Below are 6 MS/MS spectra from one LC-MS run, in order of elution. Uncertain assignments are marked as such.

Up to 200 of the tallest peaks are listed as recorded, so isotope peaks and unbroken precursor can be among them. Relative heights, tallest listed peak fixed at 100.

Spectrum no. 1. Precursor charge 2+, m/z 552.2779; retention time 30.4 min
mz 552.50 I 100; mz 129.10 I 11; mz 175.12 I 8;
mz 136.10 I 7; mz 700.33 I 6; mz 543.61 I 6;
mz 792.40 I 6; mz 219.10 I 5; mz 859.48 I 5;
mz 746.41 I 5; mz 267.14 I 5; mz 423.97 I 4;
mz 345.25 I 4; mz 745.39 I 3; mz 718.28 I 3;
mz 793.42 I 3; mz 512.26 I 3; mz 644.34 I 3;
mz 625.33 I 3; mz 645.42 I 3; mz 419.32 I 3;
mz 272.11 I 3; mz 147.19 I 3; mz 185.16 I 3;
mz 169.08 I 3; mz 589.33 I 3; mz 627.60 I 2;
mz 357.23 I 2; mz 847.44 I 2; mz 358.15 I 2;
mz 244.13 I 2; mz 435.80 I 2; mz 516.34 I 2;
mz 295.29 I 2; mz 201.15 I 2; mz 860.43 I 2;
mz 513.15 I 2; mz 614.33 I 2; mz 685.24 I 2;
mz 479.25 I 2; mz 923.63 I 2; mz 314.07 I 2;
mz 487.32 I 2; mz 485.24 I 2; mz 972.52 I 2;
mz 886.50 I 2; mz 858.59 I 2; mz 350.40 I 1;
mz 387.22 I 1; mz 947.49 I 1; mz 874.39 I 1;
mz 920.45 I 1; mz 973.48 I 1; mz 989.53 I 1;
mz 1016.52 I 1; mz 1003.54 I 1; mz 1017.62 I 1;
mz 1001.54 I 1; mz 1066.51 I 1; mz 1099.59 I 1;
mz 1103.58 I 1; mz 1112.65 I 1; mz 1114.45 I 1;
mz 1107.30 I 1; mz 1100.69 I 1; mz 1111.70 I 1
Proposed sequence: RSPEEFNPK
Estimated confidence: very low
Fragment annotation: 129.10 [a1], 543.61 [precursor-H2O 2+], 746.41 [b6], 147.19 [y1], 479.25 [b8 2+], 947.49 [y8]

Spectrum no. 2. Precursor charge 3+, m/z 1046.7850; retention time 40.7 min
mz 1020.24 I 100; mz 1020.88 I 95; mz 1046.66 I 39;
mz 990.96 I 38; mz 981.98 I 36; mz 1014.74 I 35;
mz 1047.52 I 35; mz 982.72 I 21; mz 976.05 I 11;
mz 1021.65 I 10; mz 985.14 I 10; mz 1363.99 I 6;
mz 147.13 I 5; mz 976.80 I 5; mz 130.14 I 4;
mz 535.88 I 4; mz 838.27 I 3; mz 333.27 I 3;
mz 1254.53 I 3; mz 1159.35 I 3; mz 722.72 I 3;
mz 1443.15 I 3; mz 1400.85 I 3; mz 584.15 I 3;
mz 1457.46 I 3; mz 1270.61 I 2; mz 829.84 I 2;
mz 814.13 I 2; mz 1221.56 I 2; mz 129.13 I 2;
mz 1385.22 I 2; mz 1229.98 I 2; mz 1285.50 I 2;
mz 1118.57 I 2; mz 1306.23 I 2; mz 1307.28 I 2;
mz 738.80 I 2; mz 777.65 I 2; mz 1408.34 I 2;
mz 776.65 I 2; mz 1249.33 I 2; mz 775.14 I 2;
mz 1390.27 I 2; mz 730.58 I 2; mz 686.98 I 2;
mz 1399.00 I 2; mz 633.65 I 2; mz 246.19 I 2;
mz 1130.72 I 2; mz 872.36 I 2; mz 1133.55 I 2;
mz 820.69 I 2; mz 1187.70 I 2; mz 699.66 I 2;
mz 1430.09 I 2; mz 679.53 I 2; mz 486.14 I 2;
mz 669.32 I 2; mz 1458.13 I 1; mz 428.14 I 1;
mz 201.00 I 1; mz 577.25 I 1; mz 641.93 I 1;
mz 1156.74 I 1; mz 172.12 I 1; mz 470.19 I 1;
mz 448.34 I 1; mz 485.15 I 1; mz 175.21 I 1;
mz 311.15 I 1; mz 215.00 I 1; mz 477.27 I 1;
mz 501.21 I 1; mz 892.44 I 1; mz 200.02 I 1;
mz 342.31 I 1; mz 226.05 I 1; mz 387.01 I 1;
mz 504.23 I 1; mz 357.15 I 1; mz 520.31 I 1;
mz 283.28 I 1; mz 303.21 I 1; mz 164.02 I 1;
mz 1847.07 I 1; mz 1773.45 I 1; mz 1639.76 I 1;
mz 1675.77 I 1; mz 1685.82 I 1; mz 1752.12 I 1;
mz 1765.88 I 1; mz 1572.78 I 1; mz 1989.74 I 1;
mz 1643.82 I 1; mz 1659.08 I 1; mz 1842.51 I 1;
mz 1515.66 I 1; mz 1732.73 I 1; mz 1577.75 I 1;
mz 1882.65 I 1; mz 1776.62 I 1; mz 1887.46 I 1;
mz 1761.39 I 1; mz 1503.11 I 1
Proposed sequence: no reliable match

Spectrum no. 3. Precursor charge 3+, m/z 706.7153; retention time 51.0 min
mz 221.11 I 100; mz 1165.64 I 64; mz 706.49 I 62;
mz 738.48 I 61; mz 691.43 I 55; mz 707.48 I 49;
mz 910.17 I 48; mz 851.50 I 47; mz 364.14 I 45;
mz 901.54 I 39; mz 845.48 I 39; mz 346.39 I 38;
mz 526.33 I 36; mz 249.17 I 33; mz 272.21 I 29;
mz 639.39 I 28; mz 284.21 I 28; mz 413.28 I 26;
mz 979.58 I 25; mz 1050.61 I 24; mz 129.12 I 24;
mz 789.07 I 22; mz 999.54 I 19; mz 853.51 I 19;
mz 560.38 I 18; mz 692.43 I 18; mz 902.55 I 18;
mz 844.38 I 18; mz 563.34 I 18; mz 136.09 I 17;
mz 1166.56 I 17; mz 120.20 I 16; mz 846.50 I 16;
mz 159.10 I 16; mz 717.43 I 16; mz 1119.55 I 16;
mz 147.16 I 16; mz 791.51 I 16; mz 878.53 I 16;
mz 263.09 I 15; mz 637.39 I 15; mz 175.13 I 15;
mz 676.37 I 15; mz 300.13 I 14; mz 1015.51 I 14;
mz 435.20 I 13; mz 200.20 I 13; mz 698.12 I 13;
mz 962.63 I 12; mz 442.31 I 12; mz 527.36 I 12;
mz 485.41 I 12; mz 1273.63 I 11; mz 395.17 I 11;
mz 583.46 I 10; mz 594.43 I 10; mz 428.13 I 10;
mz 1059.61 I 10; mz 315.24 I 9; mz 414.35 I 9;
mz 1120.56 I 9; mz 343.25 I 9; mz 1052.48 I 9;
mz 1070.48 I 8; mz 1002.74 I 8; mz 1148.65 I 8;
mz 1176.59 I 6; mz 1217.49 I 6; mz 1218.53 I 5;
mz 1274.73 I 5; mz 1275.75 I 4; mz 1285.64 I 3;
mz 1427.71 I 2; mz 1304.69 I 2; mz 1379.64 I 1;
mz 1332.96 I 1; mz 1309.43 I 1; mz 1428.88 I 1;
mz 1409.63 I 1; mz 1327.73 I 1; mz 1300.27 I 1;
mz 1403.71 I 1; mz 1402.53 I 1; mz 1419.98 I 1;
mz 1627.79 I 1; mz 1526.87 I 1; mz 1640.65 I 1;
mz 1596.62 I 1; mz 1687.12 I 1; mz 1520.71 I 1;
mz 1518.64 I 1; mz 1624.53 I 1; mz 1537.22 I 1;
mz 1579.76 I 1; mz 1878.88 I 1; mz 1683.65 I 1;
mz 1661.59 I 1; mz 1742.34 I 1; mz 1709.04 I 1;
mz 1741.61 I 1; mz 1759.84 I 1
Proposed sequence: SDPKLPDDTTFPLPPPRPK
Estimated confidence: fairly high
Source protein: ADP-ribosylation factor-binding protein GGA1 (GGA1, Q9UJY5)
Fragment annotation: 691.43 [y6], 910.17 [y16 2+], 901.54 [y8], 346.39 [y6 2+], 249.17 [y4 2+], 272.21 [a3], 639.39 [y17 3+], 129.12 [y1-H2O], 692.43 [y6 isotope], 902.55 [y8 isotope], 120.20 [Imm-F], 147.16 [y1], 175.13 [a2], 300.13 [b3], 435.20 [b8 2+], 485.41 [b9 2+], 594.43 [y5], 428.13 [b4], 1052.48 [b10-H2O], 1070.48 [b10], 1217.49 [b11], 1218.53 [b11 isotope], 1427.71 [b13], 1428.88 [b13 isotope]

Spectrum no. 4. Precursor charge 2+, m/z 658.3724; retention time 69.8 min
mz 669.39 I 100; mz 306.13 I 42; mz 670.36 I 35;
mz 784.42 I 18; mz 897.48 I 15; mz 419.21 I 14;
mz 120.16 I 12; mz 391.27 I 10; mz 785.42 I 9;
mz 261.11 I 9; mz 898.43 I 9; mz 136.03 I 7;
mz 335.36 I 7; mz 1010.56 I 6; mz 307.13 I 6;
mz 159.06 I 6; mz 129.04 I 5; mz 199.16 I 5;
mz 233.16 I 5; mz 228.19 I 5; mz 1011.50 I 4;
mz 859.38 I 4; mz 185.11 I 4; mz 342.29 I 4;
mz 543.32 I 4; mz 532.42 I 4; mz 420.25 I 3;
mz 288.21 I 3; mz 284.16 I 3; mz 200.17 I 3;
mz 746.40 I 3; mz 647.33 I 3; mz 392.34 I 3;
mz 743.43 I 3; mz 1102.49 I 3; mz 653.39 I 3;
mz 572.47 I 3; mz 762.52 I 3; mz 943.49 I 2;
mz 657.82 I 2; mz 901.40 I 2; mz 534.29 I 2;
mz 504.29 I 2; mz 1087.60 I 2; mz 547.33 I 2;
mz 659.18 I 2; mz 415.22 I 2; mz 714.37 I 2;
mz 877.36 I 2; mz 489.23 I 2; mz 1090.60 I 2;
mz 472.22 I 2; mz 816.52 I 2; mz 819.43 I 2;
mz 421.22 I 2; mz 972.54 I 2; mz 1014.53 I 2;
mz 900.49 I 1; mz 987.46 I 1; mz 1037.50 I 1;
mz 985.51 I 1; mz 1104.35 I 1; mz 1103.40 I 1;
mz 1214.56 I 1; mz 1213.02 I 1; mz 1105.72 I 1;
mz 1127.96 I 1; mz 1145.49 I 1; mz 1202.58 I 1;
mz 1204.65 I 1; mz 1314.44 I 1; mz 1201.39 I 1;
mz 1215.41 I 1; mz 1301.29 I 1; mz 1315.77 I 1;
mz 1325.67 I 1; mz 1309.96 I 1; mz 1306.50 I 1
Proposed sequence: no peptide assigned

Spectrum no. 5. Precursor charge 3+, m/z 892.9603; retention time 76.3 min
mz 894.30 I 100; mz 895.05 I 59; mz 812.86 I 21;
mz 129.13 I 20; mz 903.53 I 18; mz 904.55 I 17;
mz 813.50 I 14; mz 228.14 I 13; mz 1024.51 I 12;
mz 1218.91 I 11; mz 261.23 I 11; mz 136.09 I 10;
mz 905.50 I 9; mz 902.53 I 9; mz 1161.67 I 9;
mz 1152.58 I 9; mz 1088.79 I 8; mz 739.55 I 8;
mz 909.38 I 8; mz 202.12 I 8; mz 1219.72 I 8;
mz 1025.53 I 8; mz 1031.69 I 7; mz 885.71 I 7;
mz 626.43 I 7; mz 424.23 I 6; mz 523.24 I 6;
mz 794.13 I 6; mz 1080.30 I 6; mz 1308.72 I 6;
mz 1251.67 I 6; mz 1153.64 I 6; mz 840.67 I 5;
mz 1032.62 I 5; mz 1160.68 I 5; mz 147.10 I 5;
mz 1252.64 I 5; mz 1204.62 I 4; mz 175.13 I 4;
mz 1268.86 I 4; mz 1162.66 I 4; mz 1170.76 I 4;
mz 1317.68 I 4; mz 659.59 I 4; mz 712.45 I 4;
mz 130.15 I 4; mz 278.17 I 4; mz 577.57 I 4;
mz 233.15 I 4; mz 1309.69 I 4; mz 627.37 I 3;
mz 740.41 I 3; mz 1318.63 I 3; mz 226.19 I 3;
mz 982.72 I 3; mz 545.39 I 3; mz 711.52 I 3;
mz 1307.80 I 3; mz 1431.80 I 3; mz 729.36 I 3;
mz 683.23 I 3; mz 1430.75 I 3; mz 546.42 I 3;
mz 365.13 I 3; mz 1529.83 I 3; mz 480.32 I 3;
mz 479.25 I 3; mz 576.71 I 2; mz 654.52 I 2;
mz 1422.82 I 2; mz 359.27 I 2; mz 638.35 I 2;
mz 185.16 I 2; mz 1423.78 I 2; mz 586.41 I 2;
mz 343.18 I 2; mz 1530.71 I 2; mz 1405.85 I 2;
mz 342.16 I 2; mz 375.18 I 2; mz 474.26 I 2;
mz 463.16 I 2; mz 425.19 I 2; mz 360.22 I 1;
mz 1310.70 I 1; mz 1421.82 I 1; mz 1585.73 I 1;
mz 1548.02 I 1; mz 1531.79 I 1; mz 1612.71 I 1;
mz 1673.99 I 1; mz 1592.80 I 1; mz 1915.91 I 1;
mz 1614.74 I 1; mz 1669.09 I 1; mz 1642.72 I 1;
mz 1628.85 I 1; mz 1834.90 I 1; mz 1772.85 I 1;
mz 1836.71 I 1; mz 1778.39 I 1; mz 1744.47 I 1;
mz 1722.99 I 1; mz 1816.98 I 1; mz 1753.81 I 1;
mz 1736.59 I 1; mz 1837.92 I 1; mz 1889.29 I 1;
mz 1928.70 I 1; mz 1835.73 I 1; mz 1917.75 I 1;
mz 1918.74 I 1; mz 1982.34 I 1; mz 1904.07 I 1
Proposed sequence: none found

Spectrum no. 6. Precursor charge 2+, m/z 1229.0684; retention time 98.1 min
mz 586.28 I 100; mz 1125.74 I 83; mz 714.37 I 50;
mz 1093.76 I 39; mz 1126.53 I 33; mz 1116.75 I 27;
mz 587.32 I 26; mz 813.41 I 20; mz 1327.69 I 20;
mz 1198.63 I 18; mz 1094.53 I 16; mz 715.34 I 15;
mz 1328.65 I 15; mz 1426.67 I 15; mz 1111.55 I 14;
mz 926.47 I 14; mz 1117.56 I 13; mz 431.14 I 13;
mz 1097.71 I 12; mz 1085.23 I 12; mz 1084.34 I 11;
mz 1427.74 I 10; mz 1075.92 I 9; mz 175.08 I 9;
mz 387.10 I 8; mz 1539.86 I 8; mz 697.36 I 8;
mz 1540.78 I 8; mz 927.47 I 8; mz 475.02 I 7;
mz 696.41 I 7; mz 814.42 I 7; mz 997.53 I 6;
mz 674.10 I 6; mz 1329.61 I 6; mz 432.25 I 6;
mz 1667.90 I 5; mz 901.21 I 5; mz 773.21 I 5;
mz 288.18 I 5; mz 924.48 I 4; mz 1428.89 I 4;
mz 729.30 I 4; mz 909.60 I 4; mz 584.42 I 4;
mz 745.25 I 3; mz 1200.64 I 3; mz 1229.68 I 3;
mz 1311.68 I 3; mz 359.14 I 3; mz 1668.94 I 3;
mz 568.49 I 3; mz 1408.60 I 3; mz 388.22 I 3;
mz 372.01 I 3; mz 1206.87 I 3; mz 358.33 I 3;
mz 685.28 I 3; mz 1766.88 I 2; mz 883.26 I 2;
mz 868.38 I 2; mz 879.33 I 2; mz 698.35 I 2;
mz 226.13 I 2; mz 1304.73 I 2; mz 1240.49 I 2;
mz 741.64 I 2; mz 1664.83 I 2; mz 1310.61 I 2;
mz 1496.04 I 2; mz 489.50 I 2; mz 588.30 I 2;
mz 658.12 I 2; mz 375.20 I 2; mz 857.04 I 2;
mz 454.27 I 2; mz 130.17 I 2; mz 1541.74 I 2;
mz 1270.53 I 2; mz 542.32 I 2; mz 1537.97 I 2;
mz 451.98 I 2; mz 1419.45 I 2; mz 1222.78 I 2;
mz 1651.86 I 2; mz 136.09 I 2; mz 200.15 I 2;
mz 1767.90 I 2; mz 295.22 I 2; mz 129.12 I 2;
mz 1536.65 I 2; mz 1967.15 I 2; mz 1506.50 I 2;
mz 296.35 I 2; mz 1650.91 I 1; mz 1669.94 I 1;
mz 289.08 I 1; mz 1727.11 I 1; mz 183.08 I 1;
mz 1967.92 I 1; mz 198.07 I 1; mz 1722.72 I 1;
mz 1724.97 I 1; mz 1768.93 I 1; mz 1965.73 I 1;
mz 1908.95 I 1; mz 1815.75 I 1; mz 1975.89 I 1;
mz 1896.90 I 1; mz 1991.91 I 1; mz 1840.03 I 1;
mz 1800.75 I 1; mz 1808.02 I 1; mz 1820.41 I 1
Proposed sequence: unassigned

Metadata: The material is from Homo sapiens. Sample conditions: strain: HEK; material: cell lysate; extract: GFP-Trap immunoprecipitation, on-bead trypsin/LysC digest; time: 2 days after transfection. Proteins were digested with trypsin. Precursors were fragmented using HCD; instrument: Orbitrap Fusion. Expect fragment mass errors of up to 0.5 m/z.